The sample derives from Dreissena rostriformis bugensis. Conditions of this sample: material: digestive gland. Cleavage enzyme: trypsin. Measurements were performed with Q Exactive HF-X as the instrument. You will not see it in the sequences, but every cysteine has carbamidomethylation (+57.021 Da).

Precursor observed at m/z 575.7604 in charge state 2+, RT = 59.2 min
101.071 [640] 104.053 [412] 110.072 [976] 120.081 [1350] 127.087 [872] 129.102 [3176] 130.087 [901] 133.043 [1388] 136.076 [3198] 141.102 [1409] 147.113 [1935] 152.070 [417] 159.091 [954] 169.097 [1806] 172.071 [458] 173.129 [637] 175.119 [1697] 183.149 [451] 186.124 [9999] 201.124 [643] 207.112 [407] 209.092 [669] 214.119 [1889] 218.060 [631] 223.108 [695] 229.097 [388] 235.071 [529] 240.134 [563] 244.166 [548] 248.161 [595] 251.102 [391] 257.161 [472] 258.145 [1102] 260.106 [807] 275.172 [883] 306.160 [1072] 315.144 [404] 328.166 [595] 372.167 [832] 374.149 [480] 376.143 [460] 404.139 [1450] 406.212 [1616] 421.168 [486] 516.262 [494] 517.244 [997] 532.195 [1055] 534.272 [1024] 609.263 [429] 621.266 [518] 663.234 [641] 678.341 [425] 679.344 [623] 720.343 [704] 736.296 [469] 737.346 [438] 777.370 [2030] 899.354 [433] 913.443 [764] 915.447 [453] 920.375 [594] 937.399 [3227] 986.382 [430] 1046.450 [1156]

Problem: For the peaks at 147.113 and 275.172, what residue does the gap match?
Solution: The difference is 128.059, which corresponds to glutamine (Q), residue mass 128.059.

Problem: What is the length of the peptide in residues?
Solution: 9 residues in total.

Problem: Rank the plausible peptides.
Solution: NVCGWQMQK, probability 99%

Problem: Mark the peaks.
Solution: 101.071 imm. Q, 104.053 imm. M, 129.102 y1-H2O, 130.087 y1-NH3, 133.043 imm. C(cam), 147.113 y1, 159.091 imm. W, 186.124 a2, 214.119 b2, 218.060 int CG, 257.161 y2-H2O, 258.145 y2-NH3, 260.106 int VC, 275.172 y2, 315.144 int WQ, 372.167 int GWQ, 374.149 b3, 404.139 int CGW, 406.212 y3, 516.262 y4-H2O, 517.244 y4-NH3, 532.195 int CGWQ, 534.272 y4, 720.343 y5, 777.370 y6, 920.375 y7-NH3, 937.399 y7

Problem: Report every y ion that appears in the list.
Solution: y1, y2, y3, y4, y5, y6 and y7.

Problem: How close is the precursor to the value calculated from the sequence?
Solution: The calculated m/z is 575.7602, so the error is +0.3 ppm.